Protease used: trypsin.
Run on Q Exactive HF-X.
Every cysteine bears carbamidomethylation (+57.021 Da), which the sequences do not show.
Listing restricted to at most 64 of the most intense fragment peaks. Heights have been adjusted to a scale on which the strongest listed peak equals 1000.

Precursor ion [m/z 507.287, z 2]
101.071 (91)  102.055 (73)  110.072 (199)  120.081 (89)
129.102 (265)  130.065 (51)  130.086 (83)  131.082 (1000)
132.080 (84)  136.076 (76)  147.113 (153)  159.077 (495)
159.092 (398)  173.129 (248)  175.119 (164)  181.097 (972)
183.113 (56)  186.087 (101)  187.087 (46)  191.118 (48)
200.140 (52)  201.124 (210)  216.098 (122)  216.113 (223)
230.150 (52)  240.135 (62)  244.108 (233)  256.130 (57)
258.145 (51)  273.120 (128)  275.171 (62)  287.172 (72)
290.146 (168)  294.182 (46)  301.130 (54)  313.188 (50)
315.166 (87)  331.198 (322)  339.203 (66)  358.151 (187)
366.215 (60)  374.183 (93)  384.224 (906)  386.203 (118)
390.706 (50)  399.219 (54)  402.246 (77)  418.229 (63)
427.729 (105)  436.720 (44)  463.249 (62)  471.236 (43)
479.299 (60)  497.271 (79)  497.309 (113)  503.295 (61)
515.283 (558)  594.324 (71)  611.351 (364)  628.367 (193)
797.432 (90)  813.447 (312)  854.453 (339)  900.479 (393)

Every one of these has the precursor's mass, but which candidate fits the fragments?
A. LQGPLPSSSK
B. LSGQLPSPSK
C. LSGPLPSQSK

It is B, LSGQLPSPSK.

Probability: 99%
Peak labels: y1 at 147.113 | y3 at 331.198 | y4 at 418.229 | y5 at 515.283 | y6 at 628.367 | y8 at 813.447 | y9 at 900.479 | b2 at 201.124 | b3 at 258.145 | b4 at 386.203 | y1-H2O at 129.102 | y1-NH3 at 130.086 | y3-H2O at 313.188 | y5-H2O at 497.271 | b2-H2O at 183.113 | b3-H2O at 240.135 | a2 at 173.129 | a3 at 230.150 | internal SGQ at 273.120 | internal QLP at 339.203 | imm. Q at 101.071